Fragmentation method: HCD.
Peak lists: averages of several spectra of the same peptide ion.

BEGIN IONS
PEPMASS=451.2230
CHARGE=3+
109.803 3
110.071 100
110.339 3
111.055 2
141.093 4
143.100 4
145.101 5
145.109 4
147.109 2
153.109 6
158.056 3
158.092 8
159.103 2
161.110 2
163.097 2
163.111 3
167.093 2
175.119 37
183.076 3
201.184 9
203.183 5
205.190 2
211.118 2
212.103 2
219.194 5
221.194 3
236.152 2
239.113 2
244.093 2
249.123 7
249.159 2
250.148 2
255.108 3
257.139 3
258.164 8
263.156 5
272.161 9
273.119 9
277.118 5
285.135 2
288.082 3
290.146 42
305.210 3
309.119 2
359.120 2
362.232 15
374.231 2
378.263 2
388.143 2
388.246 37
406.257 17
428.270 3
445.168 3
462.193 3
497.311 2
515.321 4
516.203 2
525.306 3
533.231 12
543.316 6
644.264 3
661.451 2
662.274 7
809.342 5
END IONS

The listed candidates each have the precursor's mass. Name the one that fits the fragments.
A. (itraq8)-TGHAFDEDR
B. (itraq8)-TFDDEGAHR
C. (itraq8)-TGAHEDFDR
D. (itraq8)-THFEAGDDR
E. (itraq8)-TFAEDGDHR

Answer: D
Matched fragment ions of the b and y series: 3 for A, 3 for B, 3 for C, 9 for D and 2 for E.

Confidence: 0.99
Identified fragments: H immonium 110.071, y1-17 158.092, y1 175.119, internal AGD 244.093, internal FE-28 249.123, internal HF-28 257.139, b2-18^2+ 263.156, b2^2+ 272.161, y2-17 273.119, internal FE 277.118, internal HF 285.135, internal GDD 288.082, y2 290.146, cleaved tag 305.210, internal AGDD 359.120, a1 378.263, y3-17 388.143, b1 406.257, y4-17 445.168, y4 462.193, a2 515.321, y5-17 516.203, b2-18 525.306, y5 533.231, b2 543.316, y6-18 644.264, y6 662.274, y7 809.342